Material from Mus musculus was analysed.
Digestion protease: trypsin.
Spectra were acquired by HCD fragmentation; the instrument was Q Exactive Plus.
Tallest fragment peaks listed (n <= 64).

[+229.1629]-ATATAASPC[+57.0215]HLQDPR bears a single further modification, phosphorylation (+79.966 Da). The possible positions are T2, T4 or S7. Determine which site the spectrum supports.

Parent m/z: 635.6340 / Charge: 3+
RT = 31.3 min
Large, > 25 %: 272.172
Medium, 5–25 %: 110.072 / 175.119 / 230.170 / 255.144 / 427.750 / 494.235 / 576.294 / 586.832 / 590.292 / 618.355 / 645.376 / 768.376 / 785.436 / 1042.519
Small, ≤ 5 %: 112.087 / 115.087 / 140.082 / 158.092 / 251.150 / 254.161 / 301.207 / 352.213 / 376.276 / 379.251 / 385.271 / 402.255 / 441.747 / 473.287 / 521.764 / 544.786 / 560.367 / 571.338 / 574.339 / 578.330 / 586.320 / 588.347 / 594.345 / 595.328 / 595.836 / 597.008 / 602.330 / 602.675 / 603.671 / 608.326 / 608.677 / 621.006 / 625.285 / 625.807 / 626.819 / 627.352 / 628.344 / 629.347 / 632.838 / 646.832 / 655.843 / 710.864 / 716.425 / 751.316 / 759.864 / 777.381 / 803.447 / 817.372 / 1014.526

[+229.1629]-ATATAAS[+79.9663]PC[+57.0215]HLQDPR, with S7 as the site. Ion evidence (b4 at 574.339 and b5 at 645.376) fits S7, not T4. Localization to S7 is in line with b3 at 473.287, b4 at 574.339 and b5 at 645.376; localization to T2 is not.

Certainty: almost certain
Assigned peaks: y1 175.119, y2 272.172, y5 628.344, b1 301.207, b2 402.255, b3 473.287, b4 574.339, b5 645.376, b13++ 817.372, y1-NH3 158.092, y2-H2O 254.161, y2-NH3 255.144, b7-H3PO4 785.436, b9-H3PO4 1042.519, b10-H3PO4++ 590.292, b11-H3PO4++ 646.832, b12-H3PO4++ 710.864, b13-H3PO4++ 768.376, int(HL) 251.150, int(HLQD) 494.235, int(PC[+57.0215]HLQD) 751.316, Imm-H 110.072, Imm-R-NH3 112.087, cleaved tag 230.170